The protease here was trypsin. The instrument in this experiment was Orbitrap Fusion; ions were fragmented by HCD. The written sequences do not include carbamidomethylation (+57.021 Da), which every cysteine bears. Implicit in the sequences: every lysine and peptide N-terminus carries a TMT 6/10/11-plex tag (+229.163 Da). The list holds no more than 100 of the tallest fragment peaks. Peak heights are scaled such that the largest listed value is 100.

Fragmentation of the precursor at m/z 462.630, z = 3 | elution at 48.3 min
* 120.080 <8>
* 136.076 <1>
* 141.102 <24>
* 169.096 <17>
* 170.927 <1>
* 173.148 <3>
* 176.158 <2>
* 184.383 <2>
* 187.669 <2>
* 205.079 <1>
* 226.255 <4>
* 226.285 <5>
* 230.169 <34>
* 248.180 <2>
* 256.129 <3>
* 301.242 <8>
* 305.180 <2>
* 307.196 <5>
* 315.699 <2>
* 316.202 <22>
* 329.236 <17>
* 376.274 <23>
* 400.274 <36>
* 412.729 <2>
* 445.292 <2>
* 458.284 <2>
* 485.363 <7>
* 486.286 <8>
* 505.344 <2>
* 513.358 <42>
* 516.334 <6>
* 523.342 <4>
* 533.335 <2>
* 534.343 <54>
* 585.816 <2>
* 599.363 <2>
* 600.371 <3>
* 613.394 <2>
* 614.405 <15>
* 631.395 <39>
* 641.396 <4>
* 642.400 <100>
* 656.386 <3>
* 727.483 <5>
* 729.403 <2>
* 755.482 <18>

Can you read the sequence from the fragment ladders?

Neutral precursor mass: 1384.868 Da, from m/z 462.630 at charge 3+.

Reading from the C-terminal end, the y series starts at water plus a proton (19.018):
y1 376.274: +357.256 = K(+229.16)
y3 534.343: +158.069 = perhaps A + S, or G + T (order unknown)
y4 631.395: +97.052 = P
Beyond the last y ion, up to the whole peptide (MH+): 754.48 = a gap of unknown composition

b-ion series, N-terminus onward, starting at 1.007 (a proton):
b1 329.236: +328.229 = V with the terminal +229.16
b2 400.274: +71.038 = A
b3 513.358: +113.084 = L/I
b4 642.400: +129.042 = E
b5 755.482: +113.082 = L/I

Sequence with mass gaps: VALELP(158.069 Da)K. L stands for leucine or isoleucine, which have the same mass.

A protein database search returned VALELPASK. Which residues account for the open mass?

158.069: AS, 158.069 by calculation
Whole peptide: calculated 1384.870 Da, measured 1384.868.

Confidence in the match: very high, 99%
Labelled peaks:
internal PA-CO 141.102
internal PA 169.096
whole tag 230.169
internal PAS 256.129
a1 301.242
y4-H2O²⁺ 307.196
y4²⁺ 316.202
b1 329.236
y1 376.274
b2 400.274
y2-H2O 445.292
a3 485.363
b3 513.358
y3-H2O 516.334
y3 534.343
a4 614.405
y4 631.395
b4 642.400
b5 755.482